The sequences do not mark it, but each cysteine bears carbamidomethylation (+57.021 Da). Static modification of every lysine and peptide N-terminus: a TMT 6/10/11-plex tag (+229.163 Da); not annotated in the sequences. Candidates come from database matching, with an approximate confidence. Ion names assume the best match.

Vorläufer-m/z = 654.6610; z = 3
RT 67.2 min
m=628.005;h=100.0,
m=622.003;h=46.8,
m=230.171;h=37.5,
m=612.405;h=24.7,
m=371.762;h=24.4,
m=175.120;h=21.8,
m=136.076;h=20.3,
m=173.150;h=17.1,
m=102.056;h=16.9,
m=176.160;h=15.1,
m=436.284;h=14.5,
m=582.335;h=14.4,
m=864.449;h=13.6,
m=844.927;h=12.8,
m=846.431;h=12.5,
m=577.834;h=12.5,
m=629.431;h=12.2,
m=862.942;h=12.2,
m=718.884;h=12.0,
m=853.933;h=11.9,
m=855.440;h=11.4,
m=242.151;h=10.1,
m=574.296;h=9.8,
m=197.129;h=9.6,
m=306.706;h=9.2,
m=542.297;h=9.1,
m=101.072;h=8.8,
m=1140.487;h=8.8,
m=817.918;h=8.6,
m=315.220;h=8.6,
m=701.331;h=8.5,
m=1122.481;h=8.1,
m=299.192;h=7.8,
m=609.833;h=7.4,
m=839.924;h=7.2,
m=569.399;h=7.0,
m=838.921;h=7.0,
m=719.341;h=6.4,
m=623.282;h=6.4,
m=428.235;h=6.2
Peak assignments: 102.056 -> immonium E; 136.076 -> immonium Y; 175.120 -> y1; 230.171 -> cleaved tag; 306.706 -> y3-NH3++; 315.220 -> y3++; 371.762 -> y4++; 428.235 -> b2-H3PO4; 436.284 -> y5++; 582.335 -> y7++; 612.405 -> y3-NH3; 622.003 -> precursor-H3PO4+++; 629.431 -> y3; 701.331 -> b5-H3PO4; 718.884 -> y10++; 1122.481 -> b8-H3PO4
Match: S[+79.9663]EGSEYEEIPKR - moderate / S[+79.9663]EGSEYEELPKR - very weak
These differ only by I and L, which have the same mass.
Neutral mass: 1960.961 Da

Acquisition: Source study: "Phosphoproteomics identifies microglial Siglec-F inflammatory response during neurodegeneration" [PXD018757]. The biological material was derived from Mus musculus. Conditions of this sample: method: TMT labelled, phosphopeptide enrichment, LC-MS/MS. The digesting enzyme was trypsin. Which fragmentation method? HCD.